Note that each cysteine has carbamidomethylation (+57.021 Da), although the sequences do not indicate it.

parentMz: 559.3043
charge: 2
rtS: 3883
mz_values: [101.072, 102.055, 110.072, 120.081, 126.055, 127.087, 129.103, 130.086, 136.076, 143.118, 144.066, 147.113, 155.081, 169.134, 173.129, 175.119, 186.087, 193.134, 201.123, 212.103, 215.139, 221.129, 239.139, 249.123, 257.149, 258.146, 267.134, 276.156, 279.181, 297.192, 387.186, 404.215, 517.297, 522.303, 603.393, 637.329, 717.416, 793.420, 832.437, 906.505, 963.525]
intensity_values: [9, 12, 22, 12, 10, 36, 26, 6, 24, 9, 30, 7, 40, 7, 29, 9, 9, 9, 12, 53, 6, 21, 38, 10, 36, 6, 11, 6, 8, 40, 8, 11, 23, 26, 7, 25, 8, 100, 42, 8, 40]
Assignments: y1 (175.119), y4 (522.303), y5 (637.329), y7 (793.420), y8 (906.505), y9 (963.525), b2 (155.081), b3 (212.103), a2 (127.087), internal IS-CO (173.129), internal IS (201.123), immonium F (120.081)
Suggested sequence: GPGLGVDFISR [high, 99%]
Mods: none; Chemical formula: C50H80N14O15; Intensity explained: 46%; Protein: Enkurin domain-containing protein 1 (Enkd1, Q7TSV9); Protein positions: 194-204; Observed mass: 1116.594 Da; Residues whose order the peaks leave open: G1-P2, G5-V6, F8-S10

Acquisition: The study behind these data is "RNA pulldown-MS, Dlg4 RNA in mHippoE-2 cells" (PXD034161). Biological source: Mus musculus. The sample: strain: mHippoE-2; material: hippocampal cell line lysate; extract: RNA pulldown, streptavidin-agarose, biotin elution. The proteins were cleaved with trypsin. The mass spectrometer was Q Exactive HF.